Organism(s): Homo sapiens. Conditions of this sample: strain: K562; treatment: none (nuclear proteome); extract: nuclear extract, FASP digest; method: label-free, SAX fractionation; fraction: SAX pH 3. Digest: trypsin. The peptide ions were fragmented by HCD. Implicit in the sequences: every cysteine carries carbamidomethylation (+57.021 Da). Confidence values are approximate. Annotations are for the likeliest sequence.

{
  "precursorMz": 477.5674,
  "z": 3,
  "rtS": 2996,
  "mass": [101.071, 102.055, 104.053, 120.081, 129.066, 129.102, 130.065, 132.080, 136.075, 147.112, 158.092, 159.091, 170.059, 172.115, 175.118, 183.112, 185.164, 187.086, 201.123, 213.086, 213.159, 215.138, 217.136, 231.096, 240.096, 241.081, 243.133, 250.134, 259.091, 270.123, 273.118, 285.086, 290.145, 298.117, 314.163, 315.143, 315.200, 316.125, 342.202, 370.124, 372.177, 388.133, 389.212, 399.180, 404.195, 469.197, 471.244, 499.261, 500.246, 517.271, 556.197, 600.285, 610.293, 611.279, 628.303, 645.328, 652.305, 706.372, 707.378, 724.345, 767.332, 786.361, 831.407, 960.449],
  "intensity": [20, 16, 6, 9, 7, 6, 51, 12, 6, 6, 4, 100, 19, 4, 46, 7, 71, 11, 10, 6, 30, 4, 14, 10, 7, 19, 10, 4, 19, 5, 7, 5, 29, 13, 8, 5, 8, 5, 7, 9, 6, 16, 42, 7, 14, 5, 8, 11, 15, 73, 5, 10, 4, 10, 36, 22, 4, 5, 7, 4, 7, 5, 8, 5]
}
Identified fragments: 175.12 [y1 +R], 290.15 [y2 +D], 389.21 [y3 +V], 517.27 [y4 +Q], 645.33 [y5 +Q], 831.41 [y6 +W], 960.45 [y7 +E], 213.16 [b2 +VI], 342.20 [b3 +E], 471.24 [b4 +E], 600.29 [b5 +E], 786.36 [b6 +W], 158.09 [y1-NH3], 273.12 [y2-NH3], 499.26 [y4-H2O], 500.25 [y4-NH3], 250.13 [y4-H2O++], 628.30 [y5-NH3], 314.16 [y5-H2O++], 185.16 [a2], 215.14 [internal-IE-CO], 231.10 [internal-EE-CO], 241.08 [internal-EE-H2O], 243.13 [internal-IE], 259.09 [internal-EE], 298.12 [internal-EW-H2O], 315.14 [internal-WQ], 316.13 [internal-EW], 370.12 [internal-EEE-H2O], 372.18 [internal-IEE], 388.13 [internal-EEE], 101.07 [imm(Q)], 102.06 [imm(E)], 159.09 [imm(W)]
Call: VIEEEWQQVDR
Probability correct: 0.99
Molecular formula: C62H95N17O22; Calculated mass: 1429.6838 Da; Share of listed intensity explained: 72%; Organism: Homo sapiens